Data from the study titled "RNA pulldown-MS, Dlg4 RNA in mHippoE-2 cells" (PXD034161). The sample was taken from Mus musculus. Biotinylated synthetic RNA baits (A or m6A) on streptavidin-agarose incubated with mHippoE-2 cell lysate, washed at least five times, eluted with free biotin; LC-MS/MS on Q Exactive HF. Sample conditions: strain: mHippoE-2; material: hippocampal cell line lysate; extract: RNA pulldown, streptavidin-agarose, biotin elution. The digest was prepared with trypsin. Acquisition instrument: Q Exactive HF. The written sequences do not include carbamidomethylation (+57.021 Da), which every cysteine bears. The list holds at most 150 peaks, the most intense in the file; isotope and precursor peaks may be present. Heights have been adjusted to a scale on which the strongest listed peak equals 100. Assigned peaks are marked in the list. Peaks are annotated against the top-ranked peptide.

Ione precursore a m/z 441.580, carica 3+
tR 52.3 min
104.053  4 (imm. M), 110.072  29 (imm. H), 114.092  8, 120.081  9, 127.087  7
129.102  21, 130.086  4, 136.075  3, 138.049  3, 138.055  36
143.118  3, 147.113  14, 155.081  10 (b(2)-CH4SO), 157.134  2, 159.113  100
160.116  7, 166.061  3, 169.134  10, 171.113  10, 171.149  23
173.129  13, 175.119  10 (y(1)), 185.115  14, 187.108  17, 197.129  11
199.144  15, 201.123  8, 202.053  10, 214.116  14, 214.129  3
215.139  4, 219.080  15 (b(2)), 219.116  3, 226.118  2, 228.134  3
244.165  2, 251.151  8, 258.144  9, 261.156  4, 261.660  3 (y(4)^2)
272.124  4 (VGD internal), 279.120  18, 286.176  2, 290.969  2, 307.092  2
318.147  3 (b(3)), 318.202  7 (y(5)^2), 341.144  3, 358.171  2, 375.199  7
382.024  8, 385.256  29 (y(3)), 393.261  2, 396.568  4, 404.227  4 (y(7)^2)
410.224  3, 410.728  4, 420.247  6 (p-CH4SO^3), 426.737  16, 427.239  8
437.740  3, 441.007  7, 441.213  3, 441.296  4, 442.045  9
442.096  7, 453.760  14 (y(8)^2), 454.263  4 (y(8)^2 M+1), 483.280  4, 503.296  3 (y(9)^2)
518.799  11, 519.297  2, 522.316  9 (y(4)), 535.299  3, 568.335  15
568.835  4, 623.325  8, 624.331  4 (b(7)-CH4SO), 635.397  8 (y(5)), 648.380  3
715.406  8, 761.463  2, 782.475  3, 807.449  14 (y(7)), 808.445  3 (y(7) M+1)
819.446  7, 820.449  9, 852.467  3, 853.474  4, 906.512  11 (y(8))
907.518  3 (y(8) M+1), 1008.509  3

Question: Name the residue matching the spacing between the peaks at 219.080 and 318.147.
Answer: Measured gap 99.067 versus residue mass 99.068: a match to valine (V).

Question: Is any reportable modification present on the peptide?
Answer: Yes; oxidation on M2.

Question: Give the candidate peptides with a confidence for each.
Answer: AM[+15.9949]VVVGDLHPLR (0.99)

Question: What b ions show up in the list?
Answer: b2 and b3.

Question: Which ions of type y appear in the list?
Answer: y1, y3, y4, y5, y7, y8 and y9.

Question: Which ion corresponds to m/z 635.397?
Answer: m/z 635.397 is identified as y(5), representing the last 5 residues (LHPLR), charge 1+.